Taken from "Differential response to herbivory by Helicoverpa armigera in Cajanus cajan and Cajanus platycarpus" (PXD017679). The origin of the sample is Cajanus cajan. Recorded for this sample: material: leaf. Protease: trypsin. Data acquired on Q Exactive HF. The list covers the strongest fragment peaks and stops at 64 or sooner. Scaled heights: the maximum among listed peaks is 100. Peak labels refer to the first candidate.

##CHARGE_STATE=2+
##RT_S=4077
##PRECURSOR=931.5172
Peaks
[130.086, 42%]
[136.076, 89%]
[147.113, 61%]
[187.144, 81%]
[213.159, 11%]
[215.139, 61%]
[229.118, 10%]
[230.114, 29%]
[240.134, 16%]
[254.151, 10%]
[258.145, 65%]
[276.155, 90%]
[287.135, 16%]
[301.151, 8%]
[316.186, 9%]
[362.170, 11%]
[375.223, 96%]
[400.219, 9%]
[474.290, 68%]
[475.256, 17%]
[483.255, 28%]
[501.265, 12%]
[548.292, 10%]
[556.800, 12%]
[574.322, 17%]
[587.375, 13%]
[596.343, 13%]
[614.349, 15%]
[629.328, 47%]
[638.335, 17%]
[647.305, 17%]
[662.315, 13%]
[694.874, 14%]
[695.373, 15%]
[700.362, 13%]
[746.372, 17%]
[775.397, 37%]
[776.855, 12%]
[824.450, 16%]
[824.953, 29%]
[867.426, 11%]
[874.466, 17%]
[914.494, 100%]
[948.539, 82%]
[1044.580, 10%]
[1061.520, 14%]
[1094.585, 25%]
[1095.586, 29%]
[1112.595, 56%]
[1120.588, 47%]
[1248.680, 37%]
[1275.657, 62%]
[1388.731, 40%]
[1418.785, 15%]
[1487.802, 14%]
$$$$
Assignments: y1+ = 147.11 | y2+ = 276.16 | y3+ = 375.22 | y4+ = 474.29 | y5+ = 587.38 | y8+ = 948.54 | y10+ = 1120.59 | y11+ = 1248.68 | y13+ = 1418.79 | y15++ = 824.45 | b2+ = 215.14 | b3+ = 316.19 | b5+ = 501.27 | b6+ = 614.35 | b9+ = 914.49 | b11+ = 1112.60 | b11++ = 556.80 | b12+ = 1275.66 | b12++ = 638.34 | b13+ = 1388.73 | b13++ = 694.87 | b14+ = 1487.80 | y1-NH3+ = 130.09 | y2-H2O+ = 258.15 | b5-H2O+ = 483.26 | b6-H2O+ = 596.34 | b11-H2O+ = 1094.59 | b11-NH3++ = 548.29 | b12-H2O++ = 629.33 | a2+ = 187.14 | internal LV = 213.16 | internal VE = 229.12 | internal TQ = 230.11 | internal TQG = 287.14 | internal KGD = 301.15 | internal PTY = 362.17 | internal LTQG = 400.22 | internal PTYL = 475.26 | internal PTYLV = 574.32 | Y immonium = 136.08 | b13++ M+1 = 695.37 | y15++ M+1 = 824.95 | b11-H2O+ M+1 = 1095.59
ID: TLTQGLKGDPTYLVVEK
Posterior probability: 99%
Calculated monoisotopic mass: 1861.0197 Da | Share of listed intensity explained: 89% | Backbone bonds with an ion: 13 of 16 | From protein: plastoquinol--plastocyanin reductase (KK1_014174, A0A151SVC1) | Location: 67-83 | Organism: Cajanus cajan | Stretches of unproven order: T1-L2, G8-D9, P10-T11